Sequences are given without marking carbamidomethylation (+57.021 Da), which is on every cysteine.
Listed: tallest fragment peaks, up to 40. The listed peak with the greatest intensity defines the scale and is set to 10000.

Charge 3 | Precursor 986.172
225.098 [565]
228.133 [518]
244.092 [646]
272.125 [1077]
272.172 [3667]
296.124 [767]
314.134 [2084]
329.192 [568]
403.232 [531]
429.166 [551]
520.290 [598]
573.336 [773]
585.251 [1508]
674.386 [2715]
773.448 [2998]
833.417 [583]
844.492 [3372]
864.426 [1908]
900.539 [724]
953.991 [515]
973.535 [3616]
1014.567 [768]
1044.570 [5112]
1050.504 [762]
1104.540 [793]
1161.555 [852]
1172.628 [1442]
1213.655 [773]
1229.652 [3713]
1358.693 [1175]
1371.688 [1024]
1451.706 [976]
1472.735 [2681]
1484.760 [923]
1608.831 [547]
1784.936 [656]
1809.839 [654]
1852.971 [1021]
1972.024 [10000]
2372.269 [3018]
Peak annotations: y3+ 403.232; y5+ 573.336; y6+ 674.386; y7+ 773.448; y8+ 844.492; y9+ 973.535; y10+ 1044.570; y11+ 1172.628; y12+ 1229.652; y13+ 1358.693; y14+ 1472.735; y18+ 1852.971; y23+ 2372.269; b3+ 272.125; b6+ 585.251; b11+ 1104.540; b12+ 1161.555; b14+ 1371.688; b15+ 1484.760; b17++ 864.426; int. IN 228.133; int. NE 244.092; int. DPT-H2O 296.124; int. DPT 314.134; int. DPTD 429.166; int. PATHI 520.290
Best match: VGDPTDPATHIGPLINEGQAEAVTAVVER [0.99]
Modifications: none; Theoretical neutral mass: 2955.4938 Da; Source protein: Aldehyde dehydrogenase YfmT (yfmT, A0ABY3Z0V0); Neutral mass: 2955.494 Da; Order not shown by the fragments: V1-D3, P4-D6, P7-I11, P13-L14, A25-V26, V27-R29

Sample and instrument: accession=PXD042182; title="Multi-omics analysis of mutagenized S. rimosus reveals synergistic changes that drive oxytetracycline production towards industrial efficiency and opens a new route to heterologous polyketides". Sample: Streptomyces rimosus subsp. rimosus. Experimental condition: material: cells. The proteins underwent trypsin digestion. Measured on Q Exactive HF. Fragment m/z values are singly charged equivalents where a charge could be assigned, and as recorded otherwise.